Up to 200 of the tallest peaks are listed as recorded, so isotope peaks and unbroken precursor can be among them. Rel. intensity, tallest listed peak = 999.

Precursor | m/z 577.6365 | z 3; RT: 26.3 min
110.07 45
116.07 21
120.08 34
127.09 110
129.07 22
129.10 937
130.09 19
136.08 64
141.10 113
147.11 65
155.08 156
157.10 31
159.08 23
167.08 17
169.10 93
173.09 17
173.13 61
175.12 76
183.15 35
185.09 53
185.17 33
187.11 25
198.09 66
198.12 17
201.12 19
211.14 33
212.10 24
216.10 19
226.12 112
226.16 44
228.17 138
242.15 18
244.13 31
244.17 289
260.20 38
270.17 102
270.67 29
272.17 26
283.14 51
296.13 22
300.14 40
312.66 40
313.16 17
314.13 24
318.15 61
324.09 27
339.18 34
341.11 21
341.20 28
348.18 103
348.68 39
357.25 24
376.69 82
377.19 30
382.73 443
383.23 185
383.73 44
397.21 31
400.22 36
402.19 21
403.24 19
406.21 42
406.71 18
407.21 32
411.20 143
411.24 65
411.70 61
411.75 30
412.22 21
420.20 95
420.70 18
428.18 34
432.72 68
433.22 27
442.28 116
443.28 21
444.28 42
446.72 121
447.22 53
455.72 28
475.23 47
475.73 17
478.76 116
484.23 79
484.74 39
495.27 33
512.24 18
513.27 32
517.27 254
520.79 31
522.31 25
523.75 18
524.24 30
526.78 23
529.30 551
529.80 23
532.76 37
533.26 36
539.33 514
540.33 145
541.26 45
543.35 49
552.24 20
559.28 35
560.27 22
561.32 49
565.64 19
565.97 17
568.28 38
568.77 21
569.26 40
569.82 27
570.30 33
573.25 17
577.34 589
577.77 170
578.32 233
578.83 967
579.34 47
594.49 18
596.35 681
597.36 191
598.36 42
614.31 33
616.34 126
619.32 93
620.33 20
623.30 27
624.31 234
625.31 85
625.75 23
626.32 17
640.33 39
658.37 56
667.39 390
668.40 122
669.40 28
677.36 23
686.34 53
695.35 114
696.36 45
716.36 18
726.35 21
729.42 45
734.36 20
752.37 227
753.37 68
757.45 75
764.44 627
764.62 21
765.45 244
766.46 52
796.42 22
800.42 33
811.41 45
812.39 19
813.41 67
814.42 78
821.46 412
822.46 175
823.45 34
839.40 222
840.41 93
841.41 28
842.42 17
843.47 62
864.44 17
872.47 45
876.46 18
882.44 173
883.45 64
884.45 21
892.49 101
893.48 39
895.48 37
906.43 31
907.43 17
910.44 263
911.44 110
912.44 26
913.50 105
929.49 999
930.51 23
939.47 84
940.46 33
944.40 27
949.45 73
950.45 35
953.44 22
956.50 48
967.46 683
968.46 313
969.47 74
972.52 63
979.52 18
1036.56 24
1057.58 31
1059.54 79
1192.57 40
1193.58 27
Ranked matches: no confident match

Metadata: Sample species: Mus musculus. The study asks how loss of TNFα in muscle affects myoblast differentiation and which proteins in the TNFα pathway change. Primary myoblasts from floxed control and TNFα conditional knockout mice were differentiated for 2 days, and their nuclear and cytoplasmic proteins were profiled separately. Nuclear/cytoplasmic protein kit extraction, sonication, acetone precipitation, trypsin digestion, DTT/IAA; nanoLC (EASY-nLC 1200, 25 cm C18, 90 min gradient) on Orbitrap Exploris 480 with FAIMS (-45/-65 V), DDA top-25 HCD. Sample details: material: primary myoblasts; genotype: floxed control (Tnf flox); time: 2 days differentiation; extract: nuclear protein fraction. Proteolytic enzyme: trypsin. Acquired on Orbitrap Exploris 480 with HCD.